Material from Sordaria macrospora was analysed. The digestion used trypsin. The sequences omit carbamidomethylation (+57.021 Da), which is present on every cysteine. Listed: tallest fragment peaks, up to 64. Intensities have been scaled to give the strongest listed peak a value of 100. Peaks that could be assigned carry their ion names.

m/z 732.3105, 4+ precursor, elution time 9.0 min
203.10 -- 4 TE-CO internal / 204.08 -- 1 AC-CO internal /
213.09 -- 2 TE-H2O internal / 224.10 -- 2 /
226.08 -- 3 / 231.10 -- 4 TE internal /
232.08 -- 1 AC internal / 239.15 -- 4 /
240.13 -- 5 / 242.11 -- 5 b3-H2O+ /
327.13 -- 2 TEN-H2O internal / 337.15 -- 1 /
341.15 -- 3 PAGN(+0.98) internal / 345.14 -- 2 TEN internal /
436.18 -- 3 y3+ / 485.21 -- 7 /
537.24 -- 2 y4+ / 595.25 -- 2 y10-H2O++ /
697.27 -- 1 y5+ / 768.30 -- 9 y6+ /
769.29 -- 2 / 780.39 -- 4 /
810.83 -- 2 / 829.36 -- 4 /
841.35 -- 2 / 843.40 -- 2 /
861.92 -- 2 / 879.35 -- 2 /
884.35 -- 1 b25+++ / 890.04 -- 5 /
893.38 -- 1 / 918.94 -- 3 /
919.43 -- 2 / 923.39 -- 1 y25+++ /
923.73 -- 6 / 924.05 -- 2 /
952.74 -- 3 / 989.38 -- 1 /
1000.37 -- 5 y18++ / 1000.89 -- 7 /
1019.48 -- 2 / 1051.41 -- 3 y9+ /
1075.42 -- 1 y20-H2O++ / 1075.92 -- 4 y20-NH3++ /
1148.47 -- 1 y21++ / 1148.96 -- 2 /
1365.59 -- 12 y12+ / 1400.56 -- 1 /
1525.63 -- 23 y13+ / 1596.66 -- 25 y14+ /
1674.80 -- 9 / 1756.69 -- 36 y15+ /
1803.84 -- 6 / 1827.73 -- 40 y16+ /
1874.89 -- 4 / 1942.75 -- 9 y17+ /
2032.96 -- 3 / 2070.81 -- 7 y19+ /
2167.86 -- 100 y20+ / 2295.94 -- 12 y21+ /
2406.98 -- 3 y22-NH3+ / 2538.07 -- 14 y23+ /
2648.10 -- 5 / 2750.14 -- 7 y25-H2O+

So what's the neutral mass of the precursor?
2925.213 Da, i.e. (m/z − 1.00728) × 4.

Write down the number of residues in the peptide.
The peptide is 27 residues long.

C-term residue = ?
Lysine, symbol K.

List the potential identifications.
ASTENQKPAGN(+0.98)ACACGTRPADACTCEK
Estimated confidence: high, 95%
Runners-up: none in contention

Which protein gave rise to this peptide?
DUF7871 domain-containing protein (SMACR_00721, A0A8S9A3T3), residues 67 to 93.

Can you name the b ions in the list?
b25.

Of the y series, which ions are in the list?
y3, y4, y5, y6, y9, y12, y13, y14, y15, y16, y17, y18, y19, y20, y21, y23 and y25.

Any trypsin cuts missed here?
There are none.